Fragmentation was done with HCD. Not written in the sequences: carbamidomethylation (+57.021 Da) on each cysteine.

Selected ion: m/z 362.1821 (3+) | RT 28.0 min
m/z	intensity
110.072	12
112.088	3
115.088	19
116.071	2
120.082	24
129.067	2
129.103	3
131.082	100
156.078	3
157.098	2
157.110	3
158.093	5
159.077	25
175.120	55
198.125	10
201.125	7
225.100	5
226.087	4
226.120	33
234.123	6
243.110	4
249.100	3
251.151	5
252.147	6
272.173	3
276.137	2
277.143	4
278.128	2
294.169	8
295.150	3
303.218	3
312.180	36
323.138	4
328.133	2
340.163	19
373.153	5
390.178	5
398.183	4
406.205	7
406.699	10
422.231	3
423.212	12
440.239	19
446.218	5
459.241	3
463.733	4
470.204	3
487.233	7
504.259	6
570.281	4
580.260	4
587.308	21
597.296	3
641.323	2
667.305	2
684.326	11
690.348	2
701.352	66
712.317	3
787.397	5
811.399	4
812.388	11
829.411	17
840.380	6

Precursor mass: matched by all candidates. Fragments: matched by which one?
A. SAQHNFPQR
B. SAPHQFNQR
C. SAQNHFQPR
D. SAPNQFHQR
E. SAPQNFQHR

Option: E; peptide: SAPQNFQHR.

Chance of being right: 0.99
Peak assignments: 110.07 -> immonium H | 112.09 -> immonium R-17 | 120.08 -> immonium F | 131.08 -> a2 | 157.11 -> y1-18 | 158.09 -> y1-17 | 159.08 -> b2 | 175.12 -> y1 | 198.13 -> internal-PQ-28 | 226.12 -> internal-PQ | 243.11 -> internal-QN | 276.14 -> internal-FQ | 277.14 -> y6^3+ | 294.17 -> y2-18 | 295.15 -> y2-17 | 312.18 -> y2 | 340.16 -> internal-PQN | 390.18 -> internal-QNF | 406.70 -> y6-17^2+ | 422.23 -> y3-18 | 423.21 -> y3-17 | 440.24 -> y3 | 463.73 -> y7^2+ | 487.23 -> internal-PQNF | 570.28 -> y4-17 | 587.31 -> y4 | 684.33 -> y5-17 | 701.35 -> y5 | 812.39 -> y6-17 | 829.41 -> y6